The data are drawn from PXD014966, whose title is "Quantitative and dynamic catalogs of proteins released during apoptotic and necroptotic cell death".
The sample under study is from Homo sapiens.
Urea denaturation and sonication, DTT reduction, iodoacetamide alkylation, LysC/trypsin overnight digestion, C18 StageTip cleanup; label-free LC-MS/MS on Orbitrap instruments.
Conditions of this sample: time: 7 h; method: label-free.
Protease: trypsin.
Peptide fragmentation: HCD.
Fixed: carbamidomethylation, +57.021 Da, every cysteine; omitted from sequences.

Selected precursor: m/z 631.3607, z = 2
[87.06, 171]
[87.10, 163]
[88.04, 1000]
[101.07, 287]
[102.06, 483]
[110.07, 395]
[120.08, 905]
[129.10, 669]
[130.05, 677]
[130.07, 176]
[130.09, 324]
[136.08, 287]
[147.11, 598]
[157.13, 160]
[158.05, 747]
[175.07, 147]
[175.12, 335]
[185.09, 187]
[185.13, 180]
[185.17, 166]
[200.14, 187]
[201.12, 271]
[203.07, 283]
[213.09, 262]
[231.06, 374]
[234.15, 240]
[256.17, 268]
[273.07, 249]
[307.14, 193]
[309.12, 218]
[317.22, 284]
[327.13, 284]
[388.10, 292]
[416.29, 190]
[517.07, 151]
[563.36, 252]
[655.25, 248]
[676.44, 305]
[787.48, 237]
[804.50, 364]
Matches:
#1 ETNIQLFVGLK (high)
Elemental formula: C58H96N14O17 | Theoretical neutral mass: 1260.7078 Da | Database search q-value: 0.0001 | Protein: Selenocysteine-specific elongation factor (EEFSEC, P57772) | Protein positions: 497-507 | Organism: Homo sapiens | Observed mass: 1260.707 Da | Order not shown by the fragments: E1-I4, G9-L10
Marked peaks:
- y1 +K, 147.11
- y3 +GL, 317.22
- y4 +V, 416.29
- y5 +F, 563.36
- y6 +L, 676.44
- y7 +Q, 804.50
- y1-H2O, 129.10
- y1-NH3, 130.09
- y7-NH3, 787.48
- b2-H2O, 213.09
- b3-H2O, 327.13
- a1, 102.06
- Imm-N, 87.06
- Imm-Q, 101.07
- Imm-F, 120.08